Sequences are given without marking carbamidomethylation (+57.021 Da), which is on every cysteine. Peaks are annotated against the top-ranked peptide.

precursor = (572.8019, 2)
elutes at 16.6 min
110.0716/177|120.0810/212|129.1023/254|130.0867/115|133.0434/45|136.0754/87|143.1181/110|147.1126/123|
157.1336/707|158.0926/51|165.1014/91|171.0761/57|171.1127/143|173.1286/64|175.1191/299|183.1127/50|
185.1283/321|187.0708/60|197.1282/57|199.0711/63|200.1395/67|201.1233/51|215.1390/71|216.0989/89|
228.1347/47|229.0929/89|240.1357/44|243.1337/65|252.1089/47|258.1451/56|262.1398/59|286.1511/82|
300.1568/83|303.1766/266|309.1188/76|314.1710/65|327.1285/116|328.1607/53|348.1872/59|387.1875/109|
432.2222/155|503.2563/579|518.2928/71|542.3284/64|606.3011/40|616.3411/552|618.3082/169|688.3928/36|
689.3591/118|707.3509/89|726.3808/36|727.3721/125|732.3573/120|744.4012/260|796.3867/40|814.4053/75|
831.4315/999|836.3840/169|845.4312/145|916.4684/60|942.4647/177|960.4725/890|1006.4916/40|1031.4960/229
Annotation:
- y1, 175.1191
- y2, 303.1766
- y3, 432.2222
- y4, 503.2563
- y5, 616.3411
- y6, 744.4012
- y7, 831.4315
- y8, 960.4725
- b2, 185.1283
- b3, 314.1710
- y1-NH3, 158.0926
- y2-NH3, 286.1511
- y6-NH3, 727.3721
- y7-NH3, 814.4053
- y8-H2O, 942.4647
- a2, 157.1336
- internal LE-CO, 215.1390
- internal SQ, 216.0989
- internal LE, 243.1337
Leading candidate: ALESQLAEQR
Reliability: high
Mass error: +0.7 ppm | Share of listed intensity explained: 59% | Cleavages seen: 8 of 9 | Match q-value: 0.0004 | Protein match: Myosin heavy chain, non-muscle isoform X1 (412092, A0A7M7GY82) | Species: Apis mellifera | Neutral mass: 1143.589 Da | Residues whose order the peaks leave open: A1-L2

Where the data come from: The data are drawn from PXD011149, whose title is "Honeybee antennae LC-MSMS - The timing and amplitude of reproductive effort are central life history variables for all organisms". Material from Apis mellifera was analysed. Cleavage enzyme: trypsin. Instrument used: Q Exactive.